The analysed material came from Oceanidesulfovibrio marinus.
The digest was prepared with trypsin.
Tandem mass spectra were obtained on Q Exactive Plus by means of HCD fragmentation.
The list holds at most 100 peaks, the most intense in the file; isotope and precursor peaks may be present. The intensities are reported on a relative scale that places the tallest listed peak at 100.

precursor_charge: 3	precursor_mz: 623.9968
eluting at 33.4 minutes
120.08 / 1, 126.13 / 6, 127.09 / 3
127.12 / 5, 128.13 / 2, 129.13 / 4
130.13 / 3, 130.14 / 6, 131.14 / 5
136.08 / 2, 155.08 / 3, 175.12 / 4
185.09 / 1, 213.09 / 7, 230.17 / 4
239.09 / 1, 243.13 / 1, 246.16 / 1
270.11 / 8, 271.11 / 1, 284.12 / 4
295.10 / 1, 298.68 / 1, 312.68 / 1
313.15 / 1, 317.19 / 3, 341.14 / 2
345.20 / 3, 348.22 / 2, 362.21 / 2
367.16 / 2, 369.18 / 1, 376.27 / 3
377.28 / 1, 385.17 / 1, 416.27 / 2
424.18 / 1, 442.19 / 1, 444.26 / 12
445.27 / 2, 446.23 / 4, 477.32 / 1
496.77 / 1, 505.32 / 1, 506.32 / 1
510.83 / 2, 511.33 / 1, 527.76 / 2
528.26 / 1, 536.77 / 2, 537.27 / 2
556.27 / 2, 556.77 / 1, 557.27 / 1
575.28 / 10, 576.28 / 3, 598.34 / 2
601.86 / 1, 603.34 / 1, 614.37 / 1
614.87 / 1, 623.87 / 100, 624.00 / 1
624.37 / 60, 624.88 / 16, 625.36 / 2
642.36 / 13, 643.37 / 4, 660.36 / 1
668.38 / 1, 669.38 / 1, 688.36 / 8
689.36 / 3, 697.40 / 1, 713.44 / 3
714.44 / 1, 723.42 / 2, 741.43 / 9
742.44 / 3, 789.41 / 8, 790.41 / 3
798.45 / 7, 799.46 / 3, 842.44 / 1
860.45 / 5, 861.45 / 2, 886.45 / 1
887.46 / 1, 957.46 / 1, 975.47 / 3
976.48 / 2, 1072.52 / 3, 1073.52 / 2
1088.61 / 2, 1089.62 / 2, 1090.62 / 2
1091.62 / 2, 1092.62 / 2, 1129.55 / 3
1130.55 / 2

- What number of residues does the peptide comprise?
  Its length is 16 residues.

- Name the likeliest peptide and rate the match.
  [+229.1629]-DVPTVGPDATIEEAAR [confident, 99%]

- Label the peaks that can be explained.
  642.36,b4
444.26,b2
575.28,y5
741.43,b5
789.41,y7
270.11,internal GPD
688.36,y6
213.09,internal PD
798.45,b6
130.14,tag reporter
126.13,tag reporter
127.12,tag reporter
131.14,tag reporter
860.45,y8
230.17,tag ion
129.13,tag reporter
446.23,y4
175.12,y1
643.37,b4+i
284.12,internal PDA
130.13,tag reporter
975.47,y9
345.20,b1
127.09,internal GP-28
742.44,b5+i
790.41,y7+i
1072.52,y10
317.19,y3
713.44,a5
799.46,b6+i
576.28,y5+i
155.08,internal GP
1129.55,y11
689.36,y6+i
536.77,y10^2
128.13,tag reporter
861.45,y8+i
723.42,b5-18
537.27,y10^2+i
416.27,a2
445.27,b2+i
341.14,internal GPDA
1130.55,y11+i
556.27,y11-18^2
1073.52,y10+i
527.76,y10-18^2
976.48,y9+i
246.16,y2
185.09,internal PD-28
614.37,a4
957.46,y9-18
528.26,y10-18^2+i
842.44,y8-18
714.44,a5+i
243.13,internal IE
385.17,internal PDAT
557.27,y5-18
271.11,internal GPD+i
556.77,y11-18^2+i
624.00,parent^3
369.18,internal VGPD

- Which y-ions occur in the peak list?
  y1, y2, y3, y4, y5, y6, y7, y8, y9, y10 and y11.

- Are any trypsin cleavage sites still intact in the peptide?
  None present.

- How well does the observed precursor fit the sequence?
  The deviation from the calculated m/z of 623.9967 is +0.2 ppm.

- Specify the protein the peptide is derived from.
  Acetoin utilization protein (DQK91_17245, A0A6P1ZGC8), residues 86 to 101.